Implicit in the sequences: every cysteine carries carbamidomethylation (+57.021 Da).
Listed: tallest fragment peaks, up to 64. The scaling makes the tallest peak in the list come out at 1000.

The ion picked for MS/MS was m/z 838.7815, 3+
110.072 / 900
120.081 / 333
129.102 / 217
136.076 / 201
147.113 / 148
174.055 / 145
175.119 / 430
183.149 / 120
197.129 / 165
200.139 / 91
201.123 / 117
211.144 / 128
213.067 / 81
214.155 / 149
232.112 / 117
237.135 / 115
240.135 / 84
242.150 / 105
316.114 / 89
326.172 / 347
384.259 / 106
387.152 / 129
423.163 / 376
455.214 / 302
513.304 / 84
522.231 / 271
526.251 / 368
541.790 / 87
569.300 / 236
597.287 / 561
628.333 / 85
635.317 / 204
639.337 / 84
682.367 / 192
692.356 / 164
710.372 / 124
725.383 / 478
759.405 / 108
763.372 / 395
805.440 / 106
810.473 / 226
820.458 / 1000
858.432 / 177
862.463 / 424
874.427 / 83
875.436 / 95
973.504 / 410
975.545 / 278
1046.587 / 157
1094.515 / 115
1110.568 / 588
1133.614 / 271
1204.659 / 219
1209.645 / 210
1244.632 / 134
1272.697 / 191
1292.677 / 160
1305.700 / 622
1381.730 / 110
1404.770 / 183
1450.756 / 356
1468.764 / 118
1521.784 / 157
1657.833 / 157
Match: (+27.99)-QEHVLQPLHVTASALGLSTETVR, 0.90
Modifications: formylation on the N-terminus
Calculated mass: 2513.3238 Da
Mass error: -0.4 ppm
Intensity explained: 54%
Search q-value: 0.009
Protein: T-complex protein 1 subunit delta (LOC118281587, A0A2H1V5C0)
Location: 506-528
Organism: Spodoptera frugiperda
Measured neutral mass: 2513.323 Da
Fragment annotation:
110.072 / 900 "imm H"
120.081 / 333 "none"
129.102 / 217 "none"
136.076 / 201 "none"
147.113 / 148 "none"
174.055 / 145 "none"
175.119 / 430 "y1"
183.149 / 120 "int PL-CO"
197.129 / 165 "none"
200.139 / 91 "none"
201.123 / 117 "int VT"
211.144 / 128 "int PL"
213.067 / 81 "none"
214.155 / 149 "int LQ-CO"
232.112 / 117 "none"
237.135 / 115 "int HV"
240.135 / 84 "none"
242.150 / 105 "int LQ"
316.114 / 89 "none"
326.172 / 347 "none"
384.259 / 106 "none"
387.152 / 129 "none"
423.163 / 376 "b3"
455.214 / 302 "none"
513.304 / 84 "none"
522.231 / 271 "b4"
526.251 / 368 "none"
541.790 / 87 "none"
569.300 / 236 "none"
597.287 / 561 "none"
628.333 / 85 "none"
635.317 / 204 "b5"
639.337 / 84 "none"
682.367 / 192 "b12-H2O++"
692.356 / 164 "y6"
710.372 / 124 "none"
725.383 / 478 "none"
759.405 / 108 "none"
763.372 / 395 "b6"
805.440 / 106 "y7"
810.473 / 226 "none"
820.458 / 1000 "none"
858.432 / 177 "none"
862.463 / 424 "y8"
874.427 / 83 "none"
875.436 / 95 "none"
973.504 / 410 "b8"
975.545 / 278 "y9"
1046.587 / 157 "y10"
1094.515 / 115 "none"
1110.568 / 588 "b9"
1133.614 / 271 "y11"
1204.659 / 219 "y12"
1209.645 / 210 "b10"
1244.632 / 134 "none"
1272.697 / 191 "none"
1292.677 / 160 "b11-H2O"
1305.700 / 622 "y13"
1381.730 / 110 "b12"
1404.770 / 183 "y14"
1450.756 / 356 "b13-H2O"
1468.764 / 118 "b13"
1521.784 / 157 "b14-H2O"
1657.833 / 157 "none"

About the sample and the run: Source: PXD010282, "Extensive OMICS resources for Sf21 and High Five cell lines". The study's record names Spodoptera frugiperda and Trichoplusia ni. Sample details: strain: Sf21; material: cells; extract: tryptic peptides, high pH reversed-phase prefractionated; method: MaxQuant Andromeda peak list, HCD FTMS. The protease here was trypsin. Charge deconvolution was applied to those fragments whose charge was readable.